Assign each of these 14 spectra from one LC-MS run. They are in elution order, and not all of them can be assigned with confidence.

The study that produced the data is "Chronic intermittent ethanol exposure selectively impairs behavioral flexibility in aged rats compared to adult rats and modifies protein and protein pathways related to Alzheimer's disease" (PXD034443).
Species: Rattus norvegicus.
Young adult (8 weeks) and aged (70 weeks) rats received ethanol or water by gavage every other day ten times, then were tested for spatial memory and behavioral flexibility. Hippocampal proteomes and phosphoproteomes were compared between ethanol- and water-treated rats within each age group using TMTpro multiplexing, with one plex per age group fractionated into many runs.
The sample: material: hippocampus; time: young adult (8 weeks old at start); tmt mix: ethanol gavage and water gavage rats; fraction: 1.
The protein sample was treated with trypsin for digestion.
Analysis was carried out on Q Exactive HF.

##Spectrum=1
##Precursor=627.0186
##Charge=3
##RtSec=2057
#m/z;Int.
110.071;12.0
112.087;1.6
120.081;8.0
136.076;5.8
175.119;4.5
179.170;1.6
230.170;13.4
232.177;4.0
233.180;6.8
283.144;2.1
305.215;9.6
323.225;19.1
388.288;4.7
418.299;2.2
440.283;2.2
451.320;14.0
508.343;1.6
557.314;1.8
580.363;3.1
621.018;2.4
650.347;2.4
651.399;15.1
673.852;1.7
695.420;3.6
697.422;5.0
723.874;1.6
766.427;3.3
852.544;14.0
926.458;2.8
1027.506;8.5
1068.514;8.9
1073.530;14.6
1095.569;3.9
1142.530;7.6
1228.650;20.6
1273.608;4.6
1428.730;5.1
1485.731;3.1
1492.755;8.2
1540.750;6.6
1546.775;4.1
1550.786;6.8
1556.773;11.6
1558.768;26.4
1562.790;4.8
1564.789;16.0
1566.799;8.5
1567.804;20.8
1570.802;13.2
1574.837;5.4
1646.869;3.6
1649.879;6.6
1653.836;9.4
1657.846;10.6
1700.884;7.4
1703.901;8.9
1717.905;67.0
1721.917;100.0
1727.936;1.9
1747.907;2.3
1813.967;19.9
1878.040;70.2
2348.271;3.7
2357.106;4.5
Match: (tmtpro)-K(tmtpro)DTC(cam)DAEK(tmtpro)
ID confidence: probable
Other possibilities: none
Molecular formula: C61[13C]21H138N14[15N]6O26S
Error: +0.1 ppm
Share of listed intensity explained: 16%
Precursor neutral mass: 1878.034 Da
Marked peaks: 305.215 tag ion | 451.320 y1 | 557.314 b4++ | 580.363 y2 | 621.018 precursor-H2O+++ | 650.347 b6++ | 651.399 y3 | 766.427 y4 | 852.544 b2 | 926.458 y5 | 1027.506 y6 | 1142.530 y7 | 1228.650 b5 | 1428.730 b7

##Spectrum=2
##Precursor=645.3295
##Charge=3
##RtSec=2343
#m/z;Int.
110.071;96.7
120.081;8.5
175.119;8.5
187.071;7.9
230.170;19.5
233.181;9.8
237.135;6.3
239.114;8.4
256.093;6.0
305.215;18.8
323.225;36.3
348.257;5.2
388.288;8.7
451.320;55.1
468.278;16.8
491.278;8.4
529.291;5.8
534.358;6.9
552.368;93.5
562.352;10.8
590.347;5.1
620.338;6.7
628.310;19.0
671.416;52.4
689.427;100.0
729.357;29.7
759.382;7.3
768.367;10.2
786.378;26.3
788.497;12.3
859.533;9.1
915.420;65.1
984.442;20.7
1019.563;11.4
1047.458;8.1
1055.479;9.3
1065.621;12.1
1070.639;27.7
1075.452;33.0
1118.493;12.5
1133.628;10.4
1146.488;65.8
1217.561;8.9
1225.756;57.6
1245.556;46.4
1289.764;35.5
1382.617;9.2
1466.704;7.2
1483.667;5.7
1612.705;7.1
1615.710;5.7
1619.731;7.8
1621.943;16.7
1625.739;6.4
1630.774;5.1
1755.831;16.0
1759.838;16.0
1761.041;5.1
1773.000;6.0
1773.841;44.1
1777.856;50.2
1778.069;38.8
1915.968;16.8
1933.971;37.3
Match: (tmtpro)-YC(cam)TGEC(cam)AVHTK(tmtpro)
ID confidence: confident
Other possibilities: none
Molecular formula: C70[13C]14H134N18[15N]4O25S2
Error: -0.8 ppm
Share of listed intensity explained: 61%
Precursor neutral mass: 1932.967 Da
Marked peaks: 110.071 imm H | 187.071 internal-GE | 237.135 internal-VH | 239.114 internal-HT | 305.215 tag ion | 451.320 y1 | 468.278 b1 | 534.358 y2-H2O | 552.368 y2 | 628.310 b2 | 671.416 y3-H2O | 689.427 y3 | 729.357 b3 | 768.367 b4-H2O | 786.378 b4 | 788.497 y4 | 859.533 y5 | 915.420 b5 | 1019.563 y6 | 1047.458 a6 | 1075.452 b6 | 1118.493 a7 | 1146.488 b7 | 1217.561 a8 | 1245.556 b8 | 1382.617 b9 | 1466.704 y10 | 1483.667 b10 | 1933.971 precursor

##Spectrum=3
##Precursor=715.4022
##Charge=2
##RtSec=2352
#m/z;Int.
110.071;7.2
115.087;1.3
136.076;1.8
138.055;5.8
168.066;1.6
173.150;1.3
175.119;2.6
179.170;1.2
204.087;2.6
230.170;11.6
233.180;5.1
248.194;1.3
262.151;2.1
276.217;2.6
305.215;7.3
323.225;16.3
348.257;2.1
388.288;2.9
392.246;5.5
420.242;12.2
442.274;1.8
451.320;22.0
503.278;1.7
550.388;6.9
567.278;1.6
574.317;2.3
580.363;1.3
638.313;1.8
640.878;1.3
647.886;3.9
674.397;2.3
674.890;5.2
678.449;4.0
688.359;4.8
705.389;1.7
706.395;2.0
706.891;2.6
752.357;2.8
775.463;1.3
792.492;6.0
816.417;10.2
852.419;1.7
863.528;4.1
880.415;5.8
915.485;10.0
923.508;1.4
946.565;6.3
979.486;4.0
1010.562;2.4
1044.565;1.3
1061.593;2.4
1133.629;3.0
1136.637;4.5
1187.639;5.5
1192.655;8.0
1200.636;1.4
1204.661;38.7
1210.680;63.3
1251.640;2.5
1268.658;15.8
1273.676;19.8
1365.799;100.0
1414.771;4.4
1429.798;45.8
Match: (tmtpro)-DM(ox)ANQVK(tmtpro)
ID confidence: confident
Other possibilities: none
Molecular formula: C48[13C]14H106N12[15N]4O19S
Error: +0.5 ppm
Share of listed intensity explained: 33%
Source protein: Parkinson disease protein 7 homolog (Park7, O88767)
Precursor neutral mass: 1428.790 Da
Marked peaks: 305.215 tag ion | 392.246 a1 | 420.242 b1 | 451.320 y1 | 503.278 b2-CH4SO | 550.388 y2 | 567.278 b2 | 574.317 b3-CH4SO | 638.313 b3 | 678.449 y3 | 688.359 b4-CH4SO | 706.395 precursor-H2O++ | 706.891 precursor-NH3++ | 752.357 b4 | 775.463 y4-NH3 | 792.492 y4 | 816.417 b5-CH4SO | 852.419 a5 | 863.528 y5 | 880.415 b5 | 915.485 b6-CH4SO | 946.565 y6-CH4SO | 979.486 b6 | 1010.562 y6 | 1429.798 precursor

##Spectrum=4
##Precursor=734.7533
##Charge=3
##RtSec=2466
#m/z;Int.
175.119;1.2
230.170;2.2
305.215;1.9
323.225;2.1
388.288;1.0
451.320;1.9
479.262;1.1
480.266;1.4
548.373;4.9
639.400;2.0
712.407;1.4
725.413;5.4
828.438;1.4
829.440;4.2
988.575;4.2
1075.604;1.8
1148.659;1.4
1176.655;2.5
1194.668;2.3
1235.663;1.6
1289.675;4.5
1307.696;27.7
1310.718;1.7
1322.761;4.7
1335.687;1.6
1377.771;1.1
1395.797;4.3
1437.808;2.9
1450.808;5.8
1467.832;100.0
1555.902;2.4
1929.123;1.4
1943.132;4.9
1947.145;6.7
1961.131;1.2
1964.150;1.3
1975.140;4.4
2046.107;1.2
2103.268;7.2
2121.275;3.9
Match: (tmtpro)-HTQEALK(tmtpro)AS(ph)PK(tmtpro)
ID confidence: possible
Other possibilities: (tmtpro)-HT(ph)QEALK(tmtpro)ASPK(tmtpro), unlikely
Precursor neutral mass: 2201.238 Da
Marked peaks, assuming the first: 305.215 tag ion | 451.320 y1 | 548.373 y2

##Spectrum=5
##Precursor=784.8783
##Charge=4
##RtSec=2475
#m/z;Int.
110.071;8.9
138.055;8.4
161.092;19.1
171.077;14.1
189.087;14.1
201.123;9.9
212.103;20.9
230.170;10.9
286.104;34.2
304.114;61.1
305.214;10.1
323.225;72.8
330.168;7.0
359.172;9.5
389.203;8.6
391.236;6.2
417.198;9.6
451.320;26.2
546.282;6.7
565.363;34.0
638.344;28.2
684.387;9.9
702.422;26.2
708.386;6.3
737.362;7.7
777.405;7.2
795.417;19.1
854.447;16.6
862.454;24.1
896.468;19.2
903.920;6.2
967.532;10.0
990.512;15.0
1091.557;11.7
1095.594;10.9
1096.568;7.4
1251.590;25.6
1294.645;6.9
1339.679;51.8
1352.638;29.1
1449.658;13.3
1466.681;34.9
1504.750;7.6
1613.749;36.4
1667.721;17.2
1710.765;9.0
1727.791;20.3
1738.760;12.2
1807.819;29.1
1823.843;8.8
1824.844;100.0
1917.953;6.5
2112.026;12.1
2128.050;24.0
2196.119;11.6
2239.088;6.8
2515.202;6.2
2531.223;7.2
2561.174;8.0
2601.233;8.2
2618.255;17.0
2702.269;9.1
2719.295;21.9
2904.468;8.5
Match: (tmtpro)-TSDLTSTSSQPNFNTC(cam)TQC(cam)HNK(tmtpro)
ID confidence: confident
Other possibilities: none
Molecular formula: C116[13C]14H208N34[15N]4O47S2
Error: -0.2 ppm
Share of listed intensity explained: 43%
Source protein: Protein bassoon (Bsn, O88778)
Precursor neutral mass: 3135.484 Da
Marked peaks: 110.071 imm H | 305.214 tag ion | 330.168 internal-DLT | 359.172 internal-PNF | 417.198 internal-SDLT | 451.320 y1 | 546.282 y6++ | 565.363 y2 | 702.422 y3 | 862.454 y4 | 903.920 y12-H2O++ | 990.512 y5 | 1091.557 y6 | 1251.590 y7 | 1294.645 b10-H2O | 1352.638 y8 | 1449.658 y9-NH3 | 1466.681 y9 | 1613.749 y10 | 1710.765 y11-NH3 | 1727.791 y11 | 1807.819 y12-NH3 | 1824.844 y12

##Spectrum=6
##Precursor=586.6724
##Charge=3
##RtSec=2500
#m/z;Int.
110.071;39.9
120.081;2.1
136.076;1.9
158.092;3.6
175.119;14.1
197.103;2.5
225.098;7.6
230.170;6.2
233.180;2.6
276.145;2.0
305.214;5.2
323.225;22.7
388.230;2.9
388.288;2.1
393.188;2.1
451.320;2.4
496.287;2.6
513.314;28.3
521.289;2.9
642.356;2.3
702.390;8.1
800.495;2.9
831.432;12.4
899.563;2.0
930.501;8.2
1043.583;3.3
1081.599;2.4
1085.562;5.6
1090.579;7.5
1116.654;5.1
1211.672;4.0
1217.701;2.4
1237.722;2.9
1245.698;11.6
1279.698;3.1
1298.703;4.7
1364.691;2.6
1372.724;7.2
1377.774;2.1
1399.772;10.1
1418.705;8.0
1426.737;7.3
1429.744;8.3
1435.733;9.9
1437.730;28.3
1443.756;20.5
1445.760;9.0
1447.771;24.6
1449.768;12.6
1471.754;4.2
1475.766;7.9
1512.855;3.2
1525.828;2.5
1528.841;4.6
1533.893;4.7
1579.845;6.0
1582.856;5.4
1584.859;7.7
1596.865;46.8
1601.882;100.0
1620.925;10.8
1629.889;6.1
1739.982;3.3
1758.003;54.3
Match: (tmtpro)-SEYK(tmtpro)EPGIAR
ID confidence: probable
Other possibilities: none
Molecular formula: C66[13C]14H130N16[15N]4O23
Error: -0.9 ppm
Share of listed intensity explained: 23%
Source protein: Slit guidance ligand 2 (Slit2, A0A8I6A6K5)
Precursor neutral mass: 1756.995 Da
Marked peaks: 136.076 imm Y | 158.092 y1-NH3 | 175.119 y1 | 305.214 tag ion | 496.287 y5-NH3 | 513.314 y5 | 521.289 b2 | 642.356 y6 | 1116.654 b4 | 1217.701 a5 | 1237.722 y8 | 1245.698 b5 | 1399.772 b7 | 1512.855 b8 | 1758.003 precursor
Another precursor seems to contribute: (tmtpro)-HSVSIVESNLGVGR (3+, m/z 586.67): 388.230 y4 | 702.390 y7 | 831.432 y8 | 930.501 y9 | 1043.583 y10

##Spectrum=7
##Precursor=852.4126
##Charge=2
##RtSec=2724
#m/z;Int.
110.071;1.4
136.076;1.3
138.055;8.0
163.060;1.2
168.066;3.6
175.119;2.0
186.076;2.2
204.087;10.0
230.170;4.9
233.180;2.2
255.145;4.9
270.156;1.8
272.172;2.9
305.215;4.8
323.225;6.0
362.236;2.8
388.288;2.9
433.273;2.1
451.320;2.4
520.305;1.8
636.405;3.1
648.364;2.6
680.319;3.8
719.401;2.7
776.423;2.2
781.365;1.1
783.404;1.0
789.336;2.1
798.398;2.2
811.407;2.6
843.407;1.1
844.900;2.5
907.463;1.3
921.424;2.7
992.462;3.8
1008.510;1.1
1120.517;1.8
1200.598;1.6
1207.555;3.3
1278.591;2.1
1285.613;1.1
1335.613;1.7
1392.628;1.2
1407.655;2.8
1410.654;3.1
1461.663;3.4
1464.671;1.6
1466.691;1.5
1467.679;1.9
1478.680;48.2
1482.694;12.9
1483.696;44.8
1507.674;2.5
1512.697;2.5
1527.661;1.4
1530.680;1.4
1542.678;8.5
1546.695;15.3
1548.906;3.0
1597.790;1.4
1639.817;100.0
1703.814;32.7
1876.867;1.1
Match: (tmtpro)-GASQAGMTGYGM(ox)PR
ID confidence: likely
Other possibilities: (tmtpro)-GASQAGM(ox)TGYGMPR, unlikely
Precursor neutral mass: 1702.811 Da
Marked peaks, assuming the first: 136.076 imm Y | 175.119 y1 | 255.145 y2-NH3 | 272.172 y2 | 305.215 tag ion | 362.236 b1 | 433.273 b2 | 520.305 b3 | 648.364 b4 | 719.401 b5 | 776.423 b6 | 843.407 precursor-H2O++ | 907.463 b7 | 921.424 y9-CH4SO | 992.462 y10-CH4SO | 1008.510 b8 | 1120.517 y11-CH4SO | 1207.555 y12-CH4SO | 1278.591 y13-CH4SO | 1285.613 b11 | 1703.814 precursor

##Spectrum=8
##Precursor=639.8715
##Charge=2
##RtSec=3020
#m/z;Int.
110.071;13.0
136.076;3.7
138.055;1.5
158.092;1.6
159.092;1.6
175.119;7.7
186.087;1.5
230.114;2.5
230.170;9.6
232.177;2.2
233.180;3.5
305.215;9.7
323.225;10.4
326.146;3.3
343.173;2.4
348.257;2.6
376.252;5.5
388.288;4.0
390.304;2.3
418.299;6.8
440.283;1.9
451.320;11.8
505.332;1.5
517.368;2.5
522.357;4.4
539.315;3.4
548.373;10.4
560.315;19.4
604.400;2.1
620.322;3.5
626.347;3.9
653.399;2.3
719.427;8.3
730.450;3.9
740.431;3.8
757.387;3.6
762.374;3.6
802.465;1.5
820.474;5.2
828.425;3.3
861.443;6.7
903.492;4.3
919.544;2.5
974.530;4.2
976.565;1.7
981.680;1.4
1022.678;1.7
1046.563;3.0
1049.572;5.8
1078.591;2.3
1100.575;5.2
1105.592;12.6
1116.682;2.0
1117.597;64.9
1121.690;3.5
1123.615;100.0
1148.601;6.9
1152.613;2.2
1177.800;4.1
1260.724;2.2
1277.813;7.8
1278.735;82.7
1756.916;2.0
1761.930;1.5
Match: (tmtpro)-LVSDTVGQR
ID confidence: probable
Other possibilities: none
Molecular formula: C48[13C]7H96N14[15N]2O18
Error: +1.6 ppm
Share of listed intensity explained: 32%
Source protein: Microtubule-actin cross-linking factor 1 (Macf1, D3ZHV2)
Precursor neutral mass: 1277.728 Da
Marked peaks: 158.092 y1-NH3 | 175.119 y1 | 305.215 tag ion | 343.173 y3-NH3 | 390.304 a1 | 418.299 b1 | 517.368 b2 | 560.315 y5 | 604.400 b3 | 719.427 b4 | 762.374 y7 | 802.465 b5-H2O | 820.474 b5 | 861.443 y8 | 919.544 b6 | 976.565 b7 | 1278.735 precursor

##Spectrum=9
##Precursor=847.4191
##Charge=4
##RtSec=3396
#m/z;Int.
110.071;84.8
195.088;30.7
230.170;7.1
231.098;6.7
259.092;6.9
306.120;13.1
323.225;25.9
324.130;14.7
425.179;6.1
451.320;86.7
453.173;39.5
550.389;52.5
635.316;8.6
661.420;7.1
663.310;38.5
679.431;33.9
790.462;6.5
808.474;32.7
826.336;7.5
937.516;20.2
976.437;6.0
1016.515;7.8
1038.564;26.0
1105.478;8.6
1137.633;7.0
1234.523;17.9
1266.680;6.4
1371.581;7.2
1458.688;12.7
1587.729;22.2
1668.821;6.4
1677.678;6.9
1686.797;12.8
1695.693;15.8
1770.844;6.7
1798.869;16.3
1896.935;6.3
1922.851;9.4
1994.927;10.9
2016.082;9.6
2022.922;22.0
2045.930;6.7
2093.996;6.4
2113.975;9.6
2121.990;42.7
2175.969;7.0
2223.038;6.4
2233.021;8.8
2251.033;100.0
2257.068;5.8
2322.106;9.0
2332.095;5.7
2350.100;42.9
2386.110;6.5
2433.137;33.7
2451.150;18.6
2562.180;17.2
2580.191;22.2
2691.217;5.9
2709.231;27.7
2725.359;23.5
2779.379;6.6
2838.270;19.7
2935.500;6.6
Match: (tmtpro)-HGEEPLPSEEEHC(cam)SVVEVTEEEVK(tmtpro)
ID confidence: probable
Other possibilities: none
Molecular formula: C132[13C]14H230N32[15N]4O53S
Error: -0.2 ppm
Share of listed intensity explained: 31%
Source protein: Calcium/calmodulin-dependent protein kinase kinase 1 (Camkk1, P97756)
Precursor neutral mass: 3385.647 Da
Marked peaks: 110.071 imm H | 451.320 y1 | 550.389 y2 | 661.420 y3-H2O | 679.431 y3 | 790.462 y4-H2O | 808.474 y4 | 937.516 y5 | 1038.564 y6 | 1137.633 y7 | 1266.680 y8 | 1922.851 b14

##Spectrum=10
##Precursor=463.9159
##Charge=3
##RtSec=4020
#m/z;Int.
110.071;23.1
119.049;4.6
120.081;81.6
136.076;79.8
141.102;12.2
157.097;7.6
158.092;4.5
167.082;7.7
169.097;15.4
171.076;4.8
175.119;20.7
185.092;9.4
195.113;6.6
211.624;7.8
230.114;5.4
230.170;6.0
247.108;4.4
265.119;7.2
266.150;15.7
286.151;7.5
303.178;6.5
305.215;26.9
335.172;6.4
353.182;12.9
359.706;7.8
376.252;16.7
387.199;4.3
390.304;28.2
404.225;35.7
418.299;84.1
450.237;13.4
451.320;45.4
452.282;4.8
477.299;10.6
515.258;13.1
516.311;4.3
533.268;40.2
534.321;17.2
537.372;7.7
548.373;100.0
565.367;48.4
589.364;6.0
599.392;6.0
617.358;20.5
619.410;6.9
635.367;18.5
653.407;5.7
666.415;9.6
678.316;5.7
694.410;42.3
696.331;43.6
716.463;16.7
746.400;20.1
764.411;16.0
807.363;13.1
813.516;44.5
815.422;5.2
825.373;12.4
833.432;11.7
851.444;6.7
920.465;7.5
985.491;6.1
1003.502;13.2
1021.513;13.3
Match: (tmtpro)-IFEYETQR
ID confidence: confident
Other possibilities: none
Molecular formula: C57[13C]7H97N13[15N]2O19
Error: -0.1 ppm
Share of listed intensity explained: 51%
Source protein: Emerin (Emd, Q63190)
Precursor neutral mass: 1388.726 Da
Marked peaks: 120.081 imm F | 136.076 imm Y | 158.092 y1-NH3 | 175.119 y1 | 230.114 internal-TQ | 286.151 y2-NH3 | 303.178 y2 | 305.215 tag ion | 387.199 y3-NH3 | 390.304 a1 | 404.225 y3 | 418.299 b1 | 515.258 y4-H2O | 533.268 y4 | 537.372 a2 | 565.367 b2 | 666.415 a3 | 678.316 y5-H2O | 694.410 b3 | 696.331 y5 | 807.363 y6-H2O | 825.373 y6

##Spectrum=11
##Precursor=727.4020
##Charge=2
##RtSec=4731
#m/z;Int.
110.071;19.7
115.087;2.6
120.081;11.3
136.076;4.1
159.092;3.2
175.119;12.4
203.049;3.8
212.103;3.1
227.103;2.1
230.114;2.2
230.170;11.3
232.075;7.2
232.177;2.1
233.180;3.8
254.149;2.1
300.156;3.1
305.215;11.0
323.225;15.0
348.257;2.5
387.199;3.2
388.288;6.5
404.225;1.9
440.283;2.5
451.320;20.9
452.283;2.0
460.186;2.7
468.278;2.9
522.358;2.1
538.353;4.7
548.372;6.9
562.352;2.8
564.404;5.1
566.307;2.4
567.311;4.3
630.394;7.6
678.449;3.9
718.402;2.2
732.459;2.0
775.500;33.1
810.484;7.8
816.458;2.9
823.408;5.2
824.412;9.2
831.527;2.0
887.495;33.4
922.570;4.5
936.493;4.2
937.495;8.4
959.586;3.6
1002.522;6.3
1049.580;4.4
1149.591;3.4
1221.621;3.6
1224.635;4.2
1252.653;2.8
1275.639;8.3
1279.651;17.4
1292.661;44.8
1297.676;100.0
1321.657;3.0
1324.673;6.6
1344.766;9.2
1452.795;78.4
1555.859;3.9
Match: (tmtpro)-FDAGELITQR
ID confidence: confident
Other possibilities: none
Molecular formula: C58[13C]7H105N15[15N]2O20
Error: -0.2 ppm
Share of listed intensity explained: 19%
Precursor neutral mass: 1452.789 Da
Marked peaks: 120.081 imm F | 175.119 y1 | 305.215 tag ion | 387.199 y3-NH3 | 404.225 y3 | 452.283 b1 | 567.311 b2 | 630.394 y5 | 718.402 precursor-H2O++ | 816.458 y7 | 824.412 b5 | 887.495 y8 | 937.495 b6 | 1002.522 y9

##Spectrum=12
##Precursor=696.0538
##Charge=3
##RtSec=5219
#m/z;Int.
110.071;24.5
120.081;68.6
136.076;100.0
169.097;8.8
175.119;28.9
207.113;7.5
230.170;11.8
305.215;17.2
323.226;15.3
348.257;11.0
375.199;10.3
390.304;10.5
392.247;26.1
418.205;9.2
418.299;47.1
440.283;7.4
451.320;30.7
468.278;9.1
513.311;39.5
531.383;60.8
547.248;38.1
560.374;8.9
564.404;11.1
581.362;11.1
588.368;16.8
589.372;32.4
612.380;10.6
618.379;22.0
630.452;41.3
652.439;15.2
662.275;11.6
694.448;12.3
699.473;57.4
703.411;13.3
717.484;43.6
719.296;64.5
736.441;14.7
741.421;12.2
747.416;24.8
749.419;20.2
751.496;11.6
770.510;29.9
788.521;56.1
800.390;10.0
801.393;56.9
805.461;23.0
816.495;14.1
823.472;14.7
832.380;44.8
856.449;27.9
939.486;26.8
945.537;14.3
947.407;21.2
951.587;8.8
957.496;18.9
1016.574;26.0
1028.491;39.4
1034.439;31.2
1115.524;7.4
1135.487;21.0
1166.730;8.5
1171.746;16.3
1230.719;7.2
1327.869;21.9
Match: (tmtpro)-AHVEDTLAEIQVSLTR
ID confidence: confident
Other possibilities: none
Molecular formula: C84[13C]7H153N23[15N]2O30
Error: +0.2 ppm
Share of listed intensity explained: 18%
Source protein: Golgin B1 (Golgb1, G3V6A8)
Precursor neutral mass: 2085.140 Da
Marked peaks: 110.071 imm H | 175.119 y1 | 305.215 tag ion | 348.257 a1 | 513.311 b2 | 612.380 b3 | 703.411 y6 | 741.421 b4 | 816.495 y7 | 856.449 b5 | 939.486 b6-H2O | 945.537 y8 | 957.496 b6 | 1016.574 y9

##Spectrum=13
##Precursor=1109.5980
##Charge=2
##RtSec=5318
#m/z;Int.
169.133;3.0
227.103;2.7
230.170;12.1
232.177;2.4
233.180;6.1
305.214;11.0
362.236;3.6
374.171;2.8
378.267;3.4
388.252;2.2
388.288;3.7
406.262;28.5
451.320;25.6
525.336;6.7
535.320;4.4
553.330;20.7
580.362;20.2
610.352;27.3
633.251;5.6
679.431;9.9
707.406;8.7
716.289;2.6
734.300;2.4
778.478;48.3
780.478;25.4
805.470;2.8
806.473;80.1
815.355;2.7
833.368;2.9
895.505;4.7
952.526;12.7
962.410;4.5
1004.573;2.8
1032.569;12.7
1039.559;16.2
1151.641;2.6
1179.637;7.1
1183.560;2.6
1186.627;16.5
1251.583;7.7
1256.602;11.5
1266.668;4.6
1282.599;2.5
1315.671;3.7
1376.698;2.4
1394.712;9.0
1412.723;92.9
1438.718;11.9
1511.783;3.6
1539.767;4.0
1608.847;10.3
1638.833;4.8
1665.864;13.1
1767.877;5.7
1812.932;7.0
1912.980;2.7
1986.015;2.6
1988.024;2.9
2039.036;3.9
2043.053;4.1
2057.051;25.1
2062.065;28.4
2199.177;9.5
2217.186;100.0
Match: (tmtpro)-TFGPVPEFSGDTVEK(tmtpro)
ID confidence: confident
Other possibilities: none
Molecular formula: C89[13C]14H158N18[15N]4O31
Error: +0.0 ppm
Share of listed intensity explained: 69%
Source protein: Lambda-crystallin homolog (Cryl1, Q811X6)
Precursor neutral mass: 2217.181 Da
Marked peaks: 227.103 internal-PE | 305.214 tag ion | 374.171 internal-PEF | 378.267 a1 | 406.262 b1 | 451.320 y1 | 525.336 a2 | 535.320 b2-H2O | 553.330 b2 | 580.362 y2 | 610.352 b3 | 633.251 internal-PEFSGD | 679.431 y3 | 707.406 b4 | 778.478 a5 | 780.478 y4 | 806.473 b5 | 895.505 y5 | 952.526 y6 | 1004.573 a7 | 1032.569 b7 | 1039.559 y7 | 1151.641 a8 | 1179.637 b8 | 1186.627 y8 | 1266.668 b9 | 1315.671 y9 | 1394.712 y10-H2O | 1412.723 y10 | 1438.718 b11 | 1511.783 y11 | 1539.767 b12 | 1608.847 y12 | 1638.833 b13 | 1665.864 y13 | 1767.877 b14 | 1812.932 y14

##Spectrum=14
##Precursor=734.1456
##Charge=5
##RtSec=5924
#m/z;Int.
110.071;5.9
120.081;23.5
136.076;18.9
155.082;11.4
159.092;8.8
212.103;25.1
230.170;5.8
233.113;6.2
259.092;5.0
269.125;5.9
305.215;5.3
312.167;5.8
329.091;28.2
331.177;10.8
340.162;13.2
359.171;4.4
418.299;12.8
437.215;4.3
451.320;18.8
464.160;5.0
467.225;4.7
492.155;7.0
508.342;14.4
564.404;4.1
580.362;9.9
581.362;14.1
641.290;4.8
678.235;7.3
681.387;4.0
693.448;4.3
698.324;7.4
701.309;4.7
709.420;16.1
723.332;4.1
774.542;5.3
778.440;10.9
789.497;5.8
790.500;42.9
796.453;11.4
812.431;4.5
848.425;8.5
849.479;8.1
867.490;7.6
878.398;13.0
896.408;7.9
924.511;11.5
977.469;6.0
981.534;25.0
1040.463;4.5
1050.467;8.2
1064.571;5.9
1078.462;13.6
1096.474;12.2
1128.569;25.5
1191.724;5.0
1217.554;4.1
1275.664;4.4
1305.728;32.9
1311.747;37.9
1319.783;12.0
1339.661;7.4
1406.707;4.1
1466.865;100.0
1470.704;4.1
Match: (tmtpro)-LYQSAGGM(ox)PGGMPGGFPGGGAPPSGGASSGPTIEEVD
ID confidence: probable
Other possibilities: none
Molecular formula: C151[13C]7H241N39[15N]2O55S2
Error: -0.6 ppm
Share of listed intensity explained: 36%
Precursor neutral mass: 3665.692 Da
Marked peaks: 120.081 imm F | 136.076 imm Y | 212.103 internal-PGG | 233.113 y2 | 269.125 internal-PGGG | 305.215 tag ion | 340.162 internal-PGGGA | 359.171 internal-PGGF | 418.299 b1 | 437.215 internal-PGGGAP | 467.225 internal-PPSGGA | 581.362 b2 | 709.420 b3 | 778.440 b4-H2O | 796.453 b4 | 849.479 b5-H2O | 867.490 b5 | 924.511 b6 | 981.534 b7 | 1064.571 b8-CH4SO | 1128.569 b8 | 1275.664 b11-CH4SO | 1339.661 b11 | 1406.707 b12-CH4SO | 1470.704 b12